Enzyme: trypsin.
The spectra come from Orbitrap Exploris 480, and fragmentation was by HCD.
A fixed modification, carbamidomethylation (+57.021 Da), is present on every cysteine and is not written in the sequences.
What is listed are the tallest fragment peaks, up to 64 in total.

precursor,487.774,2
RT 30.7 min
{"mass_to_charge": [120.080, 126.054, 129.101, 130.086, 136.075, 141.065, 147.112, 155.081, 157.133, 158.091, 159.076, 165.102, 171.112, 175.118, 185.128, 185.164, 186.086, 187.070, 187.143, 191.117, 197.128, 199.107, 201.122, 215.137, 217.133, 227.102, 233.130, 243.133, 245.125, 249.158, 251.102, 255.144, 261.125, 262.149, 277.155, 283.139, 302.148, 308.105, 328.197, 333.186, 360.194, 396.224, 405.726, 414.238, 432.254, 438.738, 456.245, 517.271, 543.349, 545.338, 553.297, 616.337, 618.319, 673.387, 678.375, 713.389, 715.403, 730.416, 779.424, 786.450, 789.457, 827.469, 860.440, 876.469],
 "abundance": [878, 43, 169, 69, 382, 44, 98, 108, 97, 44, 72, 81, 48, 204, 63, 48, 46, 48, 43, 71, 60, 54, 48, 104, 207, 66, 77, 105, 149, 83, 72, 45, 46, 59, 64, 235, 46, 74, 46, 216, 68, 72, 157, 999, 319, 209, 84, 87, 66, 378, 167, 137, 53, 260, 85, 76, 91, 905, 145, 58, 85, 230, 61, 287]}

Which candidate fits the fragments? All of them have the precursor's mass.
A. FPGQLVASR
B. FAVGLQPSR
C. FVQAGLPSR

Which one? A, FPGQLVASR.

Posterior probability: 99%
Assignments: 120.080 F immonium, 141.065 internal AS-H2O, 155.081 internal PG, 158.091 y1-NH3, 159.076 internal AS, 171.112 internal VA, 175.118 y1, 186.086 internal GQ, 217.133 a2, 245.125 b2, 262.149 y2, 283.139 internal PGQ, 302.148 b3, 328.197 y6-H2O(2+), 333.186 y3, 396.224 internal PGQL, 405.726 y8-NH3(2+), 414.238 y8(2+), 432.254 y4, 545.338 y5, 713.389 b7, 730.416 y7, 827.469 y8